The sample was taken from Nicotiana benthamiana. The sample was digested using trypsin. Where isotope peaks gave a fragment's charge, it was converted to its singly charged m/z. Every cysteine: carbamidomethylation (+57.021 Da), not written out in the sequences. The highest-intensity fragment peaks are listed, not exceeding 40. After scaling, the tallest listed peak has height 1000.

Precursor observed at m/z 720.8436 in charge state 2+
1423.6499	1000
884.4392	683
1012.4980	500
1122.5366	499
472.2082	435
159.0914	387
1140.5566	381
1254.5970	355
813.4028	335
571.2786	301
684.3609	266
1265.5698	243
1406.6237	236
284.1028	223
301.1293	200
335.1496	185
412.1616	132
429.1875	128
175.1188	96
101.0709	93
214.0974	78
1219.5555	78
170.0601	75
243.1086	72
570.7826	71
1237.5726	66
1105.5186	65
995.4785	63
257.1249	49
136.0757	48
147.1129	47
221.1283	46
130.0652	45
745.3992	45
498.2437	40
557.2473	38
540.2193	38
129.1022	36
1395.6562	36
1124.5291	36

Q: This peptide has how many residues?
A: 11 residues long.

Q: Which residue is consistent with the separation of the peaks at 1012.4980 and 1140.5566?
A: The gap amounts to 128.0586; the matching residue is glutamine (Q) at residue mass 128.0586.

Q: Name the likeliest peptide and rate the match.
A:
- WNQQAELVHCR	99%

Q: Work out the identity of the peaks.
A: 101.0709 immonium Q | 159.0914 immonium W | 175.1188 y1 | 243.1086 internal NQ | 257.1249 internal QQ | 284.1028 b2-NH3 | 301.1293 b2 | 335.1496 y2 | 412.1616 b3-NH3 | 429.1875 b3 | 472.2082 y3 | 498.2437 y8-NH3++ | 540.2193 b4-NH3 | 557.2473 b4 | 570.7826 y9++ | 571.2786 y4 | 684.3609 y5 | 813.4028 y6 | 884.4392 y7 | 995.4785 y8-NH3 | 1012.4980 y8 | 1122.5366 y9-H2O | 1140.5566 y9 | 1237.5726 y10-NH3 | 1254.5970 y10

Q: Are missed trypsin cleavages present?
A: Missed sites: 0.

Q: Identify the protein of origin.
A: Chlorophyll a-b binding protein, chloroplastic (LOC104223932, A0A1U7W986, Nicotiana sylvestris), residues 102 to 112 (shared; other genes: 2).